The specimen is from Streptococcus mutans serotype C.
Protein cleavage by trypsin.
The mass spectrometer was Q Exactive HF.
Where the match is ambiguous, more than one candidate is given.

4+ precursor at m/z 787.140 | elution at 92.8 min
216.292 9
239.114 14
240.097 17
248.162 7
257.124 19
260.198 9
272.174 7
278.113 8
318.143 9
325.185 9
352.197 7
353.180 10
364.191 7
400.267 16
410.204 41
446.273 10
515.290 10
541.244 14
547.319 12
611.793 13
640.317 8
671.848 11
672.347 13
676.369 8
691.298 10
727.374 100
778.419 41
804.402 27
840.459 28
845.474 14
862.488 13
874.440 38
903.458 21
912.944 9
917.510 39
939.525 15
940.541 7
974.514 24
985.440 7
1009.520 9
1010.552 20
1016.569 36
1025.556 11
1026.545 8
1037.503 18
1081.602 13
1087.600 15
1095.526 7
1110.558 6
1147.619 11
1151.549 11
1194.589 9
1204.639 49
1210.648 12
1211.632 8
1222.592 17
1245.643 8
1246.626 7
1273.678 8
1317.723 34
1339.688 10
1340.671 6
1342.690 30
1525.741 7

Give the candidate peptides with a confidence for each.
  VRLQDDFYNAVNGQWEEAAVIPDDKPR: 0.99

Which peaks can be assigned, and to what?
b6+ 727.374
b7+ 874.440
y7+ 840.459
y9+ 1010.552
b8+ 1037.503
b10+ 1222.592
y3+ 400.267
y8+ 939.525
b10++ 611.793
y10+ 1081.602
y11+ 1210.648
b9+ 1151.549
y4+ 515.290
y12+ 1339.688
a10+ 1194.589
y16++ 912.944
y2+ 272.174
b6++ 364.191
Probably co-isolated: QQIGMVLQETWLK (2+), giving b2+ 257.124, y2+ 260.198, y3+ 446.273, y5+ 676.369, y7+ 917.510, y9+ 1147.619, y10+ 1204.639, y11+ 1317.723